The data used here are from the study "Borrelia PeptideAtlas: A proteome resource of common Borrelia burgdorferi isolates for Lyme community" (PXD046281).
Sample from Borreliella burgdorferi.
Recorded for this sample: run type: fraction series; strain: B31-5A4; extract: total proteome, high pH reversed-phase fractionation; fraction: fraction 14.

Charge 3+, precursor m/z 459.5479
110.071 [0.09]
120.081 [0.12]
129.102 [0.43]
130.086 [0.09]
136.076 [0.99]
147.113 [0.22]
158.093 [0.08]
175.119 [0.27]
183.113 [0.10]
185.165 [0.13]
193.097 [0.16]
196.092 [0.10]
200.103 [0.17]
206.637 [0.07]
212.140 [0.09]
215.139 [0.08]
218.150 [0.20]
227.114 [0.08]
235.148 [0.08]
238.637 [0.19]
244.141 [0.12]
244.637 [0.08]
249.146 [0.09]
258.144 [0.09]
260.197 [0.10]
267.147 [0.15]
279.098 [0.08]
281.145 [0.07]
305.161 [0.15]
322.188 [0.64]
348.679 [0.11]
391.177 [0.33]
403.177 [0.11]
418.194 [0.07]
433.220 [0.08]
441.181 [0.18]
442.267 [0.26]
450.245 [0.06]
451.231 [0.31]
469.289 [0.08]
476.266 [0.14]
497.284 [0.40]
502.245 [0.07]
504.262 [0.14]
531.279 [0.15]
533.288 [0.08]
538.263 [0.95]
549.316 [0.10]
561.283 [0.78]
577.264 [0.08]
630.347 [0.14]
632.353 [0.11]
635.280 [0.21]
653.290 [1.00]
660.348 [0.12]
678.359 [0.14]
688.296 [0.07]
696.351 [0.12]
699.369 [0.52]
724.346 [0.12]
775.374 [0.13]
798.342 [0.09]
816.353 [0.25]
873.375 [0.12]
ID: SRM[Oxidation]LGYDSEFR (very strong)
Modified residues: oxidation on M3
Theoretical neutral mass: 1375.6190 Da
Share of listed intensity explained: 63%
Residues the ladder does not order: S1-R2
Ions assigned:
- 653.290: y5
- 136.076: imm(Y)
- 538.263: y4
- 561.283: b5
- 322.188: y2
- 497.284: b5-64
- 391.177: b3
- 451.231: y3
- 175.119: y1
- 816.353: y6
- 635.280: y5-18
- 305.161: y2-17
- 476.266: a4
- 504.262: b4
- 775.374: b7-64
- 244.141: b2
- 120.081: imm(F)
- 660.348: b6-64
- 873.375: y7
- 696.351: a6
- 724.346: b6
- 196.092: b3^2+
- 798.342: y6-18
- 533.288: a5
- 279.098: internal-YD
- 227.114: b2-17
- 433.220: y3-18
- 158.093: y1-17
- 281.145: b5^2+